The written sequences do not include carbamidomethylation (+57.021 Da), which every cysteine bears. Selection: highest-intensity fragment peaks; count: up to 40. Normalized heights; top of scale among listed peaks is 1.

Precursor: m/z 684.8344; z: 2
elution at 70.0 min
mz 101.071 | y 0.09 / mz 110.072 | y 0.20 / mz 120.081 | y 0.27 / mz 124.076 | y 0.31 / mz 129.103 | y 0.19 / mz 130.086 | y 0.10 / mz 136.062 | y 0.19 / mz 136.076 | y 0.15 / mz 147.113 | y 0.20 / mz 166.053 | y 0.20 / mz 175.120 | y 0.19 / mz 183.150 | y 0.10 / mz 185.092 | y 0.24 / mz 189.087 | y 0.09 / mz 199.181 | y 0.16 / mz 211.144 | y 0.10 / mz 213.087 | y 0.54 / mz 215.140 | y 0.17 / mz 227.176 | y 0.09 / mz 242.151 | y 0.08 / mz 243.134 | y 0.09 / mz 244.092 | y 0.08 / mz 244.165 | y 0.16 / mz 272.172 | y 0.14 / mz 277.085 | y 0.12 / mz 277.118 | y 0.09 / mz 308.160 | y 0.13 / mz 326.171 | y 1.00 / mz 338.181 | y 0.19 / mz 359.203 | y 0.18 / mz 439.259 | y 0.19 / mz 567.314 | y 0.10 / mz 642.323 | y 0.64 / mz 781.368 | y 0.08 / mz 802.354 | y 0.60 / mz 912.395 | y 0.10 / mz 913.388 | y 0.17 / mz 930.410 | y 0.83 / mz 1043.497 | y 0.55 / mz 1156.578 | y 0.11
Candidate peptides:
1) DPLLQCPGESPR (0.99)
Molecular formula: C57H93N17O20S | Monoisotopic mass: 1367.6503 Da | Precursor mass error: +2.8 ppm | Matched intensity: 69% | Protein match: Fibronectin type-III domain-containing protein (let-805, Q9UB28) | Position in protein: 2170-2181 | Organism: Caenorhabditis elegans | Neutral mass: 1367.654 Da | Order not shown by the fragments: D1-P2, P7-E9
Fragment assignments:
* 101.071 = imm(Q)
* 175.120 = y1
* 183.150 = internal-PL-CO
* 185.092 = a2
* 199.181 = internal-LL-CO
* 211.144 = internal-PL
* 213.087 = b2
* 227.176 = internal-LL
* 242.151 = internal-LQ
* 272.172 = y2
* 308.160 = b3-H2O
* 326.171 = b3
* 359.203 = y3
* 439.259 = b4
* 567.314 = b5
* 642.323 = y6
* 802.354 = y7
* 912.395 = y8-H2O
* 913.388 = y8-NH3
* 930.410 = y8
* 1043.497 = y9
* 1156.578 = y10

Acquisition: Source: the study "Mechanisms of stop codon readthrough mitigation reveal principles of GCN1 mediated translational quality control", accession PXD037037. Species in the dataset: Caenorhabditis elegans and Homo sapiens. The digest was prepared with trypsin. Fragmentation was carried out by HCD, with Q Exactive HF as the instrument.